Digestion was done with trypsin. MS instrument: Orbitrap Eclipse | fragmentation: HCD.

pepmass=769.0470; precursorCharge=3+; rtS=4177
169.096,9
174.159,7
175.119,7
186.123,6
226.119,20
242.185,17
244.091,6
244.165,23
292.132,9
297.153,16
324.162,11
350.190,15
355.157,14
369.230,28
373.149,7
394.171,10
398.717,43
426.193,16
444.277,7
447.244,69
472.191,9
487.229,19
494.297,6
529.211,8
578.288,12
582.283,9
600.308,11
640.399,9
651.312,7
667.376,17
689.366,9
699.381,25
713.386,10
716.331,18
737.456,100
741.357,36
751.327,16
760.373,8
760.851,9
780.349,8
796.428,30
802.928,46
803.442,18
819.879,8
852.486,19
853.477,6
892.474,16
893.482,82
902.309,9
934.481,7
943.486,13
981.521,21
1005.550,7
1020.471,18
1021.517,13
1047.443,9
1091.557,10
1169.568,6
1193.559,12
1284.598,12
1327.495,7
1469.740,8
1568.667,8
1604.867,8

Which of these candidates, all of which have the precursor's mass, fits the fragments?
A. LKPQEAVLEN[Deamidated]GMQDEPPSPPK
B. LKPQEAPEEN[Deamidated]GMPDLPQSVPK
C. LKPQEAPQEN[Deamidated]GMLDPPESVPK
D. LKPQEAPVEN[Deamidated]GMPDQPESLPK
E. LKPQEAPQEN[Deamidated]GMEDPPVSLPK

Choice E, LKPQEAPQEN[Deamidated]GMEDPPVSLPK. Count the b and y ions that match: 4 for A, 6 for B, 10 for C, 5 for D and 16 for E.

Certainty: 99%
What each peak is: b2 at 242.185, y2 at 244.165, internal APQ at 297.153, internal PQE at 355.157, y7²⁺ at 369.230, internal PQEA at 426.193, y4 at 444.277, internal PPVSL at 494.297, y6 at 640.399, b6 at 667.376, y7 at 737.456, y15²⁺ at 819.879, y8 at 852.486, b8 at 892.474, y9 at 981.521, b9 at 1021.517, y11 at 1169.568, b11 at 1193.559, y12 at 1284.598, b14 at 1568.667